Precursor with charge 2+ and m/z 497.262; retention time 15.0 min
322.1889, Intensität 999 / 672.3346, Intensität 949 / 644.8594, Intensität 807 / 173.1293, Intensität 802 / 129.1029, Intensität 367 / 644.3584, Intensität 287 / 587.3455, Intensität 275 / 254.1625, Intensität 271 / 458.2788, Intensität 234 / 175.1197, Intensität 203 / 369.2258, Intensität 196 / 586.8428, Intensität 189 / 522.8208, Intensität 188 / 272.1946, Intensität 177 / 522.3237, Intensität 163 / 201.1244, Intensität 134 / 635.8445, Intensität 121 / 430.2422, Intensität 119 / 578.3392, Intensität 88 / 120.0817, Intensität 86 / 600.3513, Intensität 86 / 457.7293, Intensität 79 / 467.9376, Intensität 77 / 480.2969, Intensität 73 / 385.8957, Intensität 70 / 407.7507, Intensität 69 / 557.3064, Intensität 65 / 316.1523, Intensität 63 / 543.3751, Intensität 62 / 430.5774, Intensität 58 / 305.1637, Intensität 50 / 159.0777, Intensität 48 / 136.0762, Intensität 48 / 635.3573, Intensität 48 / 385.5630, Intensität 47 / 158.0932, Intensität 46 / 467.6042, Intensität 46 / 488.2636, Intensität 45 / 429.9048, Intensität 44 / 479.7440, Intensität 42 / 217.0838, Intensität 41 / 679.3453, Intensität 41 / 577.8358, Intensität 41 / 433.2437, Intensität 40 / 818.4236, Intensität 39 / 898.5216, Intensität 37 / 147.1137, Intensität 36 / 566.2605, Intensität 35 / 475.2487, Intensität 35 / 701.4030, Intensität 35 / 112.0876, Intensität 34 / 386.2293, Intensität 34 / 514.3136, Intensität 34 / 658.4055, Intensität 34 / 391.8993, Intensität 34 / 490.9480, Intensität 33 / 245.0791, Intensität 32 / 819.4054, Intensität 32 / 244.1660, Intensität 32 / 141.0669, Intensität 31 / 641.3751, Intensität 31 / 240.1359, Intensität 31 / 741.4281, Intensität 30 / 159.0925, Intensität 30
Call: GTRLEDFR - 99%
Molecular formula: C42H68N14O14
Calculated monoisotopic mass: 992.5039 Da
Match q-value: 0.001
Termini: one end was not made by the enzyme
Residues whose order the peaks leave open: G1-T2
Peak assignments: 175.1197 is y1 +R | 322.1889 is y2 +F | 566.2605 is y4 +ED | 679.3453 is y5 +L | 159.0777 is b2 +GT | 557.3064 is b5 +RLE | 672.3346 is b6 +D | 819.4054 is b7 +F | 158.0932 is y1-NH3 | 305.1637 is y2-NH3 | 818.4236 is y6-NH3 | 141.0669 is b2-H2O | 112.0876 is Imm-R-NH3 | 120.0817 is Imm-F

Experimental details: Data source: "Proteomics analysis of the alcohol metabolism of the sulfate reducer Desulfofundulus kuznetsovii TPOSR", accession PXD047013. Organism(s): Desulfofundulus sp. TPOSR. Sample details: strain: TPOSR (DSM 110707); genome: GCF_011393055.1; material: cells; treatment: methanol (20 mM) as electron donor; time: mid-exponential phase. The proteins underwent trypsin digestion. Fragment spectra were generated by HCD and measured on Orbitrap Exploris 480.